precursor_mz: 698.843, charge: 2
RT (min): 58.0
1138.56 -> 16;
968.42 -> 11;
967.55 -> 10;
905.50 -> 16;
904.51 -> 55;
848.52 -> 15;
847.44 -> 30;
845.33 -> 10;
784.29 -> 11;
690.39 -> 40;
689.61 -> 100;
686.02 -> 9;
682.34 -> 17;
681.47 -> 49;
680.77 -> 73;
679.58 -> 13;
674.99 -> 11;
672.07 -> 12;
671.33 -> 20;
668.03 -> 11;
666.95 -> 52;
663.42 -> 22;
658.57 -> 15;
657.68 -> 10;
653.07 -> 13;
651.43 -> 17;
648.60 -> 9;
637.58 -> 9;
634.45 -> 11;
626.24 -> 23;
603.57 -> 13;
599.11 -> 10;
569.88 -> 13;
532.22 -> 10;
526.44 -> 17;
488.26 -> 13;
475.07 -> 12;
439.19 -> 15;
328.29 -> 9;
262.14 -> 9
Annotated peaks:
| m/z | ion |
|---|---|
| 689.61 | precursor-H2O++ |
| 904.51 | y8 |
| 847.44 | y7 |
| 526.44 | y9++ |
| 1138.56 | y10 |
| 905.50 | y8 isotope |
| 848.52 | y7 isotope |
| 569.88 | y10++ |
| 488.26 | y4 |
| 475.07 | b4-H2O |
| 634.45 | y11++ |
| 532.22 | b5-H2O |
| 262.14 | y2 |
Leading candidate: EESFGP[Oxidation]VM[Oxidation]IISR (85%) or anything else (15%)
Modified residues: oxidation on P6 and oxidation on M8; Chemical formula: C60H97N15O21S; Theoretical neutral mass: 1395.6704 Da; Bonds covered: 7 of 11; Residues the ladder does not order: P6-M8, S11-R12

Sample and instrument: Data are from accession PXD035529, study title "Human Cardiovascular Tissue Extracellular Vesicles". Recorded for this sample: organism: Homo sapiens; material: carotid artery tissue extracellular vesicles. Protease for the digest: trypsin. MS/MS on Orbitrap Fusion Lumos, fragmentation by CID. Fragments were measured at unit resolution, so match them within 0.5 m/z.